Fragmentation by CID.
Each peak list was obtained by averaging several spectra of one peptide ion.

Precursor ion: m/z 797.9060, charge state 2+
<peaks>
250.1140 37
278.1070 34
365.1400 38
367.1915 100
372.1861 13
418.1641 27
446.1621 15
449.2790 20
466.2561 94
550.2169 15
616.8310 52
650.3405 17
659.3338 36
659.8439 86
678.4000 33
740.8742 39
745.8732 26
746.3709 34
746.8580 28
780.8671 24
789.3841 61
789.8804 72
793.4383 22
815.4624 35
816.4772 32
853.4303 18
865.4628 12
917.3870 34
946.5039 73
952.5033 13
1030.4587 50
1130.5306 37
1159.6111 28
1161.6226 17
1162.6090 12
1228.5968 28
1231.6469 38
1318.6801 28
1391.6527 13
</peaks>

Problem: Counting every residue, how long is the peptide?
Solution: The peptide has 14 residues.

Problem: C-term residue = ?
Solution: K, that is, lysine.

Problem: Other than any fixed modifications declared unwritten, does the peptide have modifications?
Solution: No.

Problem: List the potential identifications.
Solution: NYSANVMHLVVYGK (99%)

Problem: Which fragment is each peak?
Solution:
  250.1140 a2
  278.1070 b2
  365.1400 b3
  367.1915 y3
  372.1861 internal SANV
  418.1641 b4-H2O
  449.2790 internal HLVV
  466.2561 y4
  550.2169 b5
  650.3405 y12-H2O++
  659.3338 y12++
  678.4000 y6
  740.8742 y13++
  789.3841 precursor-NH3++
  789.8804 precursor-NH3++ isotope
  815.4624 y7
  816.4772 y7 isotope
  917.3870 b8
  946.5039 y8
  1030.4587 b9
  1159.6111 y10
  1228.5968 b11
  1391.6527 b12

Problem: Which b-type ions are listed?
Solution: b2, b3, b5, b8, b9, b11 and b12.

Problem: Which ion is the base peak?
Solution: Ion: y3. m/z: 367.1915. Corresponds to the last 3 residues (YGK), charge 1+.